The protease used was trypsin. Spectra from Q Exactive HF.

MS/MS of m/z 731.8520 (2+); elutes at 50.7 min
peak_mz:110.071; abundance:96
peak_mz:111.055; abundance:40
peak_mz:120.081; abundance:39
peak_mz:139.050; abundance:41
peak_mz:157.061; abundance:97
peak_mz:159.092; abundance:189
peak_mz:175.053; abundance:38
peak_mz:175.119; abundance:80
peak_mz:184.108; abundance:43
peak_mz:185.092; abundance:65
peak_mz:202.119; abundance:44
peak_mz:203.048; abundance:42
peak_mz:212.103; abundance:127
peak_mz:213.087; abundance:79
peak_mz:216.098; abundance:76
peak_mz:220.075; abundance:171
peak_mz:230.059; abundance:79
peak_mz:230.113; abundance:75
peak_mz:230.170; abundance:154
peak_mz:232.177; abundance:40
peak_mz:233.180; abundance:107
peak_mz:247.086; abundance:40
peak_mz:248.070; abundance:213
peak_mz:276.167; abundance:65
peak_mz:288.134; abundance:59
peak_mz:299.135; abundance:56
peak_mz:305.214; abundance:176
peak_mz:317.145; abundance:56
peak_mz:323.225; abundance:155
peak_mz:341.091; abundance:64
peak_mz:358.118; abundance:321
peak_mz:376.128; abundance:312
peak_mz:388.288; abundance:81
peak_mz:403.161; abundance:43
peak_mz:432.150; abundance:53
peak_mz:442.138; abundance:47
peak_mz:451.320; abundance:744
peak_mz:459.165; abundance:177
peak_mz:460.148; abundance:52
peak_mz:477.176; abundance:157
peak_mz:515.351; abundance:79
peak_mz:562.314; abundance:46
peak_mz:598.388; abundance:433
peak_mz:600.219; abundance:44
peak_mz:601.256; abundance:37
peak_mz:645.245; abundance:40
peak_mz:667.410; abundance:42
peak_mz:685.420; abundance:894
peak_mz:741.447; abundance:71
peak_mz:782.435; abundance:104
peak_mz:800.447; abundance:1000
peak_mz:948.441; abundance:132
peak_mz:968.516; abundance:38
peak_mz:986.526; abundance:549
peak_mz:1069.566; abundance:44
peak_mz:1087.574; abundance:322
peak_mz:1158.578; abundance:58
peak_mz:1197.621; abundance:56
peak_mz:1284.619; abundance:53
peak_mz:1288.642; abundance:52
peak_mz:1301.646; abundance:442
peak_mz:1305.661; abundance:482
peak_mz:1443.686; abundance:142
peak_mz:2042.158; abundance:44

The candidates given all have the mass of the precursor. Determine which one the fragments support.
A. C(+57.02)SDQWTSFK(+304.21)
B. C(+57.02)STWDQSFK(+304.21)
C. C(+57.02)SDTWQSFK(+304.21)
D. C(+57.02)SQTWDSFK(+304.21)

Best fit: D

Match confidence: 99%
Assigned peaks:
y4	800.447
y3	685.420
y1	451.320
y5	986.526
y2	598.388
y6	1087.574
b3-H2O	358.118
b3	376.128
b2	248.070
Imm-W	159.092
b4-H2O	459.165
tag ion	305.214
a2	220.075
b4	477.176
int QT-H2O	212.103
y4-H2O	782.435
b2-H2O	230.059
int SQ	216.098
int QT	230.113
int TW	288.134
y7-H2O	1197.621
int SQT-H2O	299.135
int SQT	317.145
b4-NH3	460.148
int QT-CO	202.119
y6-H2O	1069.566
int TWD	403.161
y3-H2O	667.410
b5-H2O	645.245
Imm-F	120.081
y5-H2O	968.516